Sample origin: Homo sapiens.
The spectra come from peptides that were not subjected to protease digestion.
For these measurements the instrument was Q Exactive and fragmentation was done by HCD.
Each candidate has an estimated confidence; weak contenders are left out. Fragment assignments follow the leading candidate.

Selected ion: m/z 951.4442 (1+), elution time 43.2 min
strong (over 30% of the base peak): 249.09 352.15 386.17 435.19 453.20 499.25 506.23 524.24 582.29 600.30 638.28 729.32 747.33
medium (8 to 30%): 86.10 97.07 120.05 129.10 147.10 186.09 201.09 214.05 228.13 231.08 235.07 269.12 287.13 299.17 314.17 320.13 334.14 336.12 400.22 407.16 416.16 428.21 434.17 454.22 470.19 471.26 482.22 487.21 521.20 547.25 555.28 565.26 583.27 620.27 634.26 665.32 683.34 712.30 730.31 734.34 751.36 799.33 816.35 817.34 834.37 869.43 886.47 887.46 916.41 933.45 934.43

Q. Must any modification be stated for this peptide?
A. Yes. Modification(s): oxidation on M7.

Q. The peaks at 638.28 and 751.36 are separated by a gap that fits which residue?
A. The match is leucine or isoleucine (L/I): gap 113.08, residue mass 113.08.

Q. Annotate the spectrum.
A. {"y3 +M(ox)SV": 352.15, "y4 +T": 453.20, "y5 +A": 524.24, "y6 +N": 638.28, "y7 +I": 751.36, "b2 +AE": 201.09, "b3 +I": 314.17, "b4 +N": 428.21, "b5 +A": 499.25, "b6 +T": 600.30, "b7 +M(ox)": 747.33, "b8 +S": 834.37, "y3-18": 334.14, "y4-18": 435.19, "y5-18": 506.23, "y6-18": 620.27, "y7-17": 734.34, "b5-17": 482.22, "b6-18": 582.29, "b6-17": 583.27, "b7-64": 683.34, "b7-18": 729.32, "b7-17": 730.31, "b8-18": 816.35, "b8-17": 817.34, "a4": 400.22, "a5": 471.26, "NA internal": 186.09, "IN internal": 228.13, "TM(ox)-18 internal": 231.08, "M(ox)S internal": 235.07, "TM(ox) internal": 249.09, "NAT-18 internal": 269.12, "NAT internal": 287.13, "INA internal": 299.17, "ATM(ox) internal": 320.13, "TM(ox)S internal": 336.12, "ATM(ox)S internal": 407.16, "NATM(ox) internal": 434.17, "immonium L/I": 86.10}

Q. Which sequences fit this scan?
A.
* AEINATM(ox)SV (confident)

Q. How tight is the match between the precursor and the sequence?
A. Since the calculated m/z is 951.4452, the error works out to -1.0 ppm.